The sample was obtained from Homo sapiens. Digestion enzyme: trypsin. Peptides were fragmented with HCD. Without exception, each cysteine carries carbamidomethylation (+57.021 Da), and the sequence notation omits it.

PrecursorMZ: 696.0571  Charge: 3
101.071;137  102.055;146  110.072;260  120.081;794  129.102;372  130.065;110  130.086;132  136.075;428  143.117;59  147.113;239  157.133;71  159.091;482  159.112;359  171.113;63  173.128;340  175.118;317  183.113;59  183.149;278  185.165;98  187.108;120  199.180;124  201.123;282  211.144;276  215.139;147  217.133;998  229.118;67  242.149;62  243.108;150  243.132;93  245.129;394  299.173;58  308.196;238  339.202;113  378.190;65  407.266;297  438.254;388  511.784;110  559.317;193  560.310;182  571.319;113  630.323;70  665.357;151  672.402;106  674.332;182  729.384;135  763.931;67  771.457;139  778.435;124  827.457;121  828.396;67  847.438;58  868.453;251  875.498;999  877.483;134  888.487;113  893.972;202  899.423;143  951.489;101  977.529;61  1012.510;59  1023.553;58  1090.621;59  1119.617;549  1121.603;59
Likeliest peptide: ISWSSPPLVPFPLQYQVK, probability 0.90
PTMs: none
Explained intensity: 66%
Cleavages seen: 8 of 17
Species: Homo sapiens
Precursor neutral mass: 2085.149 Da
Assigned peaks:
101.071,Q immonium
120.081,F immonium
129.102,y1-H2O+
130.086,y1-NH3+
136.075,Y immonium
147.113,y1+
159.091,W immonium
173.128,a2+
183.113,b2-H2O+
183.149,PL-CO internal
201.123,b2+
211.144,PL internal
217.133,PF-CO internal
242.149,LQ internal
245.129,PF internal
308.196,PPL internal
339.202,PLQ internal
407.266,PPLV internal
438.254,y7++
511.784,y8++
560.310,y9++
630.323,PLQYQ internal
665.357,y5+
778.435,y6+
868.453,b8+
875.498,y7+
1119.617,y9+